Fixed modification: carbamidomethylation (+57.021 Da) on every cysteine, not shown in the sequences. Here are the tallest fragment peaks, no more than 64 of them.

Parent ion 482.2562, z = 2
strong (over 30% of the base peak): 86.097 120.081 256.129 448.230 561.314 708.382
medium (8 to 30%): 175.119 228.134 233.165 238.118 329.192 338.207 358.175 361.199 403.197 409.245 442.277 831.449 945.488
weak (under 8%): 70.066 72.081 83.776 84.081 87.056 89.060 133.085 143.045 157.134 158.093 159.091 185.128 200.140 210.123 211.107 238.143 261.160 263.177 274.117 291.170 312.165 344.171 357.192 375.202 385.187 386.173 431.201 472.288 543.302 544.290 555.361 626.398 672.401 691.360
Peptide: (fo)-NLFLSWR - fairly high, 85%
PTMs: formylation on the N-terminus
Chemical formula: C46H66N12O11
Cleavages seen: 6 of 6
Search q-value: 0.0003
Observed mass: 962.498 Da
Residues the ladder does not order: none
Annotation: 175.119 = y1 | 361.199 = y2 | 448.230 = y3 | 561.314 = y4 | 708.382 = y5 | 143.045 = b1 | 256.129 = b2 | 403.197 = b3 | 158.093 = y1-NH3 | 344.171 = y2-NH3 | 431.201 = y3-NH3 | 543.302 = y4-H2O | 544.290 = y4-NH3 | 691.360 = y5-NH3 | 238.118 = b2-H2O | 385.187 = b3-H2O | 386.173 = b3-NH3 | 228.134 = a2 | 375.202 = a3 | 233.165 = int. LF-CO | 261.160 = int. LF | 274.117 = int. SW | 86.097 = immonium L/I | 87.056 = immonium N | 120.081 = immonium F | 159.091 = immonium W

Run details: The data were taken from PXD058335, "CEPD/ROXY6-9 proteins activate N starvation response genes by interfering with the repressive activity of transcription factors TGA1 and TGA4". Sample origin: Arabidopsis thaliana. Experimental condition: strain: Col-0; material: root; treatment: biotin 150 µM, 1 h; extract: streptavidin pull-down of biotinylated proteins. Peptides were generated by digestion with trypsin. The instrument used was Q Exactive HF. Multiply charged fragments may be listed at their singly charged m/z, since the data were charge-deconvoluted.